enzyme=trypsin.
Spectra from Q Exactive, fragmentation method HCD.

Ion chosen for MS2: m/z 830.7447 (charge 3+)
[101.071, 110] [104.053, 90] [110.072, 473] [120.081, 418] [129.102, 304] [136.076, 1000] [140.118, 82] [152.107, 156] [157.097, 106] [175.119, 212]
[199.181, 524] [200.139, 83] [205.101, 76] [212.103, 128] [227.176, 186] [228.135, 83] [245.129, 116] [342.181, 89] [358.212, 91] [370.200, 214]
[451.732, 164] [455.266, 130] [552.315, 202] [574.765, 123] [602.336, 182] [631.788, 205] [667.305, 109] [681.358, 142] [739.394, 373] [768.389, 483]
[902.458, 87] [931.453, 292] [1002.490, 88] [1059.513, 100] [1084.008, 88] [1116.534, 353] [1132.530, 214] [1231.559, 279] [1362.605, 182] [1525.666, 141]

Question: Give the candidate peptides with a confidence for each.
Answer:
* ILPPFLFHYMDGGAYSEYTLR	99%

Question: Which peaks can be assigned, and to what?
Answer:
y1	175.119
y4	552.315
y5	681.358
y6	768.389
y7	931.453
y8	1002.490
y9	1059.513
y10	1116.534
y11	1231.559
y12	1362.605
y13	1525.666
y18(2+)	1084.008
y19(2+)	1132.530
b2	227.176
a2	199.181
int PF	245.129
int PPF	342.181
int PFL	358.212
int LPPF	455.266
int PPFLF	602.336
int PPFLFH	739.394
Imm-M	104.053
Imm-H	110.072
Imm-F	120.081
Imm-Y	136.076

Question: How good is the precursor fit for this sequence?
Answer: The error is +1.3 ppm, given a calculated m/z of 830.7436.